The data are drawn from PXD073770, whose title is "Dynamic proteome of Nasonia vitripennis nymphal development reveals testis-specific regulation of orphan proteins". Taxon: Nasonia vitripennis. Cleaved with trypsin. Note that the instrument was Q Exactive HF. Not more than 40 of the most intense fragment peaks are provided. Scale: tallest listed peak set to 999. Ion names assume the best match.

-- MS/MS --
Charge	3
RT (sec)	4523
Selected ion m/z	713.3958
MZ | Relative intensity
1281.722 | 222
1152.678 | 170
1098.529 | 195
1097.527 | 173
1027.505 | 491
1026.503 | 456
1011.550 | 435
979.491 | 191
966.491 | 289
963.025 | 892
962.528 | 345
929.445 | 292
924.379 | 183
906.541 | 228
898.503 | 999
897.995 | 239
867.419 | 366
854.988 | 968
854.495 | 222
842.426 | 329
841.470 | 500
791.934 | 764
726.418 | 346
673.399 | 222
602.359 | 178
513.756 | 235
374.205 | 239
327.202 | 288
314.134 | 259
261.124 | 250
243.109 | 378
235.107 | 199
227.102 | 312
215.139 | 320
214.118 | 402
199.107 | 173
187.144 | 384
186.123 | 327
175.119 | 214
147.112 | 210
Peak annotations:
147.112: y1
187.144: a2
215.139: b2
726.418: y12^2+
791.934: y13^2+
841.470: y14^2+
906.541: y7
962.528: y16^2+
1152.678: y9
1281.722: y10
Interpretation: LTNQVMGIEFVKDQIFKK
Estimated probability: 90%
Next best: n/a
Elemental formula: C98H160N24O27S | Share of listed intensity explained: 25% | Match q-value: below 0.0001 | Source protein: Trifunctional enzyme subunit alpha, mitochondrial (A0A7M7GF85) | Residues: 270-287 | Taxon: Nasonia vitripennis | Order taken from the database: L1-T2, N3-Q4, G7-I8, F10-V11, K12-K17
Likely co-fragmented peptide: VNLMVTVVDYDR, 2+, precursor 712.37. Ions: y1 175.119, b2 214.118, b3 327.202, y7 867.419, y8 966.491, y9 1097.527